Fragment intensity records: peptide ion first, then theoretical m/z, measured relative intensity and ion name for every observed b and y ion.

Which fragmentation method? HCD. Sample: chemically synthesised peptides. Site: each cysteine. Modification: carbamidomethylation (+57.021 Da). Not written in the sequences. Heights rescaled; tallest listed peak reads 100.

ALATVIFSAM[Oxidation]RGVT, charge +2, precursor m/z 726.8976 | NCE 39
1) 120.0655 2 "y1+"
2) 185.1284 100 "b2+"
3) 219.1339 1 "y2+"
4) 256.1656 30 "b3+"
5) 357.2133 19 "b4+"
6) 432.2565 8 "y4+"
7) 456.2816 7 "b5+"
8) 569.3657 1 "b6+"
9) 579.2919 3 "y5+"
10) 650.3290 6 "y6+"
11) 737.3610 20 "y7+"
12) 884.4294 19 "y8+"
13) 997.5135 13 "y9+"
14) 1096.5819 4 "y10+"
15) 1197.6296 2 "y11+"
16) 1268.6667 1 "y12+"

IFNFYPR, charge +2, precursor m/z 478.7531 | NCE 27
1) 175.1190 2 "y1+"
2) 261.1598 20 "b2+"
3) 272.1717 10 "y2+"
4) 291.6554 1 "y4++"
5) 348.6768 1 "y5++"
6) 375.2027 6 "b3+"
7) 422.2110 3 "y6++"
8) 435.2350 13 "y3+"
9) 522.2711 1 "b4+"
10) 582.3035 23 "y4+"
11) 685.3344 1 "b5+"
12) 696.3464 100 "y5+"
13) 843.4148 34 "y6+"

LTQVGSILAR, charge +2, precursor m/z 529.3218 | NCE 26
1) 175.1190 14 "y1+"
2) 215.1390 23 "b2+"
3) 246.1561 9 "y2+"
4) 343.1976 18 "b3+"
5) 359.2401 8 "y3+"
6) 422.2560 28 "y8++"
7) 442.2660 14 "b4+"
8) 472.3242 7 "y4+"
9) 472.7798 20 "y9++"
10) 559.3562 10 "y5+"
11) 616.3777 100 "y6+"
12) 715.4461 67 "y7+"
13) 843.5047 48 "y8+"
14) 944.5524 9 "y9+"

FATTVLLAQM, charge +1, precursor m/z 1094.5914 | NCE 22
1) 219.1128 1 "b2+"
2) 278.1169 8 "y2+"
3) 320.1605 2 "b3+"
4) 349.1540 5 "y3+"
5) 421.2082 2 "b4+"
6) 462.2381 12 "y4+"
7) 520.2766 32 "b5+"
8) 575.3221 43 "y5+"
9) 633.3607 79 "b6+"
10) 674.3906 7 "y6+"
11) 746.4447 90 "b7+"
12) 775.4382 4 "y7+"
13) 817.4818 100 "b8+"
14) 876.4859 4 "y8+"
15) 945.5404 63 "b9+"

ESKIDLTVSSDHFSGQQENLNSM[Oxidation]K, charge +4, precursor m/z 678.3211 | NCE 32
1) 147.1128 20 "y1+"
2) 173.0921 4 "b3++"
3) 217.0819 4 "b2+"
4) 294.1482 24 "y2+"
5) 304.6573 5 "y5++"
6) 345.1768 10 "b3+"
7) 381.1802 46 "y3+"
8) 394.2134 5 "b7++"
9) 458.2609 20 "b4+"
10) 490.2293 9 "y8++"
11) 495.2232 85 "y4+"
12) 573.2878 31 "b5+"
13) 608.3073 49 "y5+"
14) 656.8226 13 "b12++"
15) 686.3719 28 "b6+"
16) 722.3502 100 "y6+"
17) 730.3568 11 "b13++"
18) 773.8728 8 "b14++"
19) 787.4196 56 "b7+"
20) 802.3835 45 "b15++"
21) 851.3928 41 "y7+"
22) 855.3905 8 "b23+++"
23) 866.4128 51 "b16++"
24) 886.4880 8 "b8+"
25) 930.4421 16 "b17++"
26) 962.4287 18 "y17++"
27) 979.4513 13 "y8+"
28) 1051.9849 6 "b19++"

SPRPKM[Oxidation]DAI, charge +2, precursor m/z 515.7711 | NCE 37
1) 132.1019 39 "y1+"
2) 185.0921 9 "b2+"
3) 203.1390 26 "y2+"
4) 341.1932 76 "b3+"
5) 357.1918 10 "b6++"
6) 414.7053 76 "b7++"
7) 450.2238 30 "b8++"
8) 566.3409 100 "b5+"
9) 713.3763 29 "b6+"
10) 828.4033 27 "b7+"
11) 899.4404 9 "b8+"

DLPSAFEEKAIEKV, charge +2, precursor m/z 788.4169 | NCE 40
1) 118.0863 4 "y1+"
2) 229.1183 33 "b2+"
3) 246.1812 100 "y2+"
4) 326.1711 8 "b3+"
5) 413.2031 6 "b4+"
6) 473.2662 4 "y8++"
7) 484.2402 3 "b5+"
8) 488.3079 12 "y4+"
9) 546.8004 5 "y9++"
10) 559.3450 18 "y5+"
11) 582.3190 2 "y10++"
12) 625.8350 3 "y11++"
13) 631.3086 3 "b6+"
14) 674.3614 7 "y12++"
15) 687.4399 20 "y6+"
16) 760.3512 2 "b7+"
17) 816.4825 12 "y7+"
18) 945.5251 13 "y8+"
19) 1088.5259 3 "b10+"
20) 1092.5935 13 "y9+"
21) 1163.6306 6 "y10+"
22) 1250.6627 6 "y11+"

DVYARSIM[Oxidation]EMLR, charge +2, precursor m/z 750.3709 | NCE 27
1) 175.1190 35 "y1+"
2) 215.1026 6 "b2+"
3) 378.1660 6 "b3+"
4) 419.2435 17 "y3+"
5) 541.2527 9 "b9++"
6) 548.2861 4 "y4+"
7) 605.3042 5 "b5+"
8) 643.3232 10 "y10++"
9) 692.8574 100 "y11++"
10) 695.3215 5 "y5+"
11) 805.4203 6 "b7+"
12) 808.4056 4 "y6+"
13) 895.4376 8 "y7+"
14) 952.4557 4 "b8+"
15) 1081.4983 12 "b9+"
16) 1212.5387 7 "b10+"
17) 1325.6228 12 "b11+"